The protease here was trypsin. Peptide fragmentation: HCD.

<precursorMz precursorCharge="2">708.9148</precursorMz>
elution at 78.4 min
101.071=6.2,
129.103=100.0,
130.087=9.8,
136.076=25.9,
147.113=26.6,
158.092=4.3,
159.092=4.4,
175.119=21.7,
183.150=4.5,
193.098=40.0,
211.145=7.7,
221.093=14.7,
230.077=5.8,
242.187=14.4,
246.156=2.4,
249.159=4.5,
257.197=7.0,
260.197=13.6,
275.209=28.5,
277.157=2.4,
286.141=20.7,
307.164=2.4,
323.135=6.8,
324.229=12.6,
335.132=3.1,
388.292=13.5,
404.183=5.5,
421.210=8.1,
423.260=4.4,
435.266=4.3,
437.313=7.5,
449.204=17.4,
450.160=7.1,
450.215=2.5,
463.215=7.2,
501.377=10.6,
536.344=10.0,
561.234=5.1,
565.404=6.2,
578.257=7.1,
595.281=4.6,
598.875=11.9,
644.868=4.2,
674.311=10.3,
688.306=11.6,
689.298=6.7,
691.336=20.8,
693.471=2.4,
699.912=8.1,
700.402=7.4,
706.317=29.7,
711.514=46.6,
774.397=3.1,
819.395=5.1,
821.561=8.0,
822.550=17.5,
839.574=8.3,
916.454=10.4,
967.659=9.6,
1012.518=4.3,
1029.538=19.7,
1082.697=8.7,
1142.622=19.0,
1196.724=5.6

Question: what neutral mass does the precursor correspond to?
1415.815 Da, found by subtracting 1.00728 from the m/z and multiplying the difference by 2.

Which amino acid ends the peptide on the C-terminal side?
K, that is, lysine.

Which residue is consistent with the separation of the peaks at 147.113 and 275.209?
Gap of 128.096 observed, consistent with residue mass 128.095 for lysine (K).

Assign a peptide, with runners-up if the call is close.
GYNDKQPILLKK
Probability correct: 99%

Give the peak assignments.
{"y1-H2O": 129.103, "y6": 711.514, "a2": 193.098, "b6": 706.317, "y2": 275.209, "y1": 147.113, "imm(Y)": 136.076, "b9": 1029.538, "b10": 1142.622, "y7-NH3": 822.550, "b2": 221.093, "internal LK": 242.187, "y3": 388.292, "internal PIL": 324.229, "y10++": 598.875, "b6-H2O": 688.306, "y4": 501.377, "b8": 916.454, "y1-NH3": 130.087, "y9": 1082.697, "y7": 839.574, "precursor-H2O++": 699.912, "internal PI": 211.145, "internal PILL": 437.313, "precursor-NH3++": 700.402, "b4": 450.160, "b5": 578.257, "y2-H2O": 257.197, "internal PILLK": 565.404, "imm(Q)": 101.071, "internal ND": 230.077, "b5-NH3": 561.234, "internal PI-CO": 183.150, "b9-NH3": 1012.518, "b3": 335.132, "b8-NH3++": 450.215}

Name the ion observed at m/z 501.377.
That's y4 at m/z 501.377, in other words the last 4 residues (LLKK), charge 1+.

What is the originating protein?
Insulin-degrading enzyme (IDE, P14735), residues 633 to 644.

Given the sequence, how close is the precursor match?
The theoretical m/z is 708.9141, which gives an error of +1.0 ppm.